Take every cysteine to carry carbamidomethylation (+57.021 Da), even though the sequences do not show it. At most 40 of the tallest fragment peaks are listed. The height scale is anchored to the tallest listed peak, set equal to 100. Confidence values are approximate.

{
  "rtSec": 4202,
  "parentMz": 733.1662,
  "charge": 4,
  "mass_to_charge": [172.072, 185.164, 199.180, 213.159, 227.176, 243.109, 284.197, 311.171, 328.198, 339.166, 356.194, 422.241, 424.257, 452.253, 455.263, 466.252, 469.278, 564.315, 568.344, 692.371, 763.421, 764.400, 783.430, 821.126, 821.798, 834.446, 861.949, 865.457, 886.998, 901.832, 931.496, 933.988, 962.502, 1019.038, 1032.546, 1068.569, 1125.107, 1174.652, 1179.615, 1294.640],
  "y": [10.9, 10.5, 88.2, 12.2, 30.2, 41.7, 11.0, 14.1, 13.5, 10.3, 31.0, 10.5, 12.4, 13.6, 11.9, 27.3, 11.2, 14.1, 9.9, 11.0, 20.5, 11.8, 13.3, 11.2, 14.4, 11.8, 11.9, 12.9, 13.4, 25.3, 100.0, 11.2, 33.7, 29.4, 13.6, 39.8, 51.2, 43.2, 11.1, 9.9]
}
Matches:
1. LLGNAIVIVLGHHLGKDFTPAAQAAFQK (confident)
Elemental formula: C136H217N37O35; Theoretical neutral mass: 2928.6338 Da; Precursor error: +0.7 ppm; Intensity explained: 86%; Cleavages seen: 19 of 27; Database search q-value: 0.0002; Precursor neutral mass: 2928.636 Da; Residues the ladder does not order: N4-A5, H13-K16, F26-K28
Labelled peaks: y9 = 931.496, a2 = 199.180, y21++ = 1125.107, y22++ = 1174.652, internal GNA = 243.109, y20++ = 1068.569, y18++ = 962.502, internal LGNA = 356.194, b2 = 227.176, y19++ = 1019.038, y9++ = 466.252, y26+++ = 901.832, y7 = 763.421, y5 = 564.315, b5-NH3 = 452.253, y10 = 1032.546, y22+++ = 783.430, y16++ = 865.457, internal IV = 213.159, y8 = 834.446, b5 = 469.278, y17++ = 933.988, y23+++ = 821.126, y11 = 1179.615, b3 = 284.197, y6 = 692.371, internal GN = 172.072, y3 = 422.241, internal IV-CO = 185.164, y12 = 1294.640

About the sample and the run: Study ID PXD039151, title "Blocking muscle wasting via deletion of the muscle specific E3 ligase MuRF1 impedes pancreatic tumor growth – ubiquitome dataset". Species of origin: Mus musculus. Sample details: material: tibialis anterior muscle (pooled); extract: diGly (K-ε-GG) ubiquitin remnant peptide enrichment. The sample was digested using trypsin. Note that the data were acquired on Orbitrap Fusion Lumos with HCD fragmentation.